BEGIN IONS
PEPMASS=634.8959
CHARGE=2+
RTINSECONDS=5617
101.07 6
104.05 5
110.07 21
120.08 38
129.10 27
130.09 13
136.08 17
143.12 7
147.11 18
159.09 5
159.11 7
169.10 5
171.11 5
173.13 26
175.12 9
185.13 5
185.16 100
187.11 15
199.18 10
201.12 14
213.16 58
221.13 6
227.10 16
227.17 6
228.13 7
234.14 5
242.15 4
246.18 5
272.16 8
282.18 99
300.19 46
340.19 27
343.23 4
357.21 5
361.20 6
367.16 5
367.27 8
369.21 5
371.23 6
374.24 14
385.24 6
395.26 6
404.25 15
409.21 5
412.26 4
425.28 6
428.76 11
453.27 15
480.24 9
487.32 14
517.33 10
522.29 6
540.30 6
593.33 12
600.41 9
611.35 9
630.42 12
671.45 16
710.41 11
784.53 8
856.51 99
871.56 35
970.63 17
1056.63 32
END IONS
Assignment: LVSIPELLSAVK
Confidence: confident
PTMs: none; Elemental formula: C59H105N13O17; Calculated monoisotopic mass: 1267.7751 Da; Precursor mass error: +1.7 ppm; Share of listed intensity explained: 68%; Bonds covered: 8 of 11; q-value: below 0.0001; Neutral mass: 1267.777 Da; Stretches of unproven order: L1-V2, P5-E6, S9-A10
Matched peaks: y1-H2O = 129.10, y1-NH3 = 130.09, internal AV-CO = 143.12, y1 = 147.11, internal VS-CO = 159.11, internal VS-H2O = 169.10, internal AV = 171.11, internal SI-CO = 173.13, a2 = 185.16, internal VS = 187.11, internal LL-CO = 199.18, internal SI = 201.12, b2 = 213.16, internal PE = 227.10, internal LL = 227.17, y2 = 246.18, internal LSA = 272.16, b3-H2O = 282.18, b3 = 300.19, internal IPE = 340.19, y7-H2O^2+ = 371.23, internal LLSA = 385.24, b4-H2O = 395.26, y4 = 404.25, y8^2+ = 428.76, internal IPEL = 453.27, y5 = 517.33, internal PELLS = 540.30, y6 = 630.42, y8 = 856.51, y10 = 1056.63

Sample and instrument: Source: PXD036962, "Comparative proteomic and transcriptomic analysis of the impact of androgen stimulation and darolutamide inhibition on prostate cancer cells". Biological source: Homo sapiens. The sample: strain: VCaP; material: prostate cancer cell line. Peptides were produced with trypsin as the protease. Which instrument and fragmentation? Q Exactive Plus and HCD.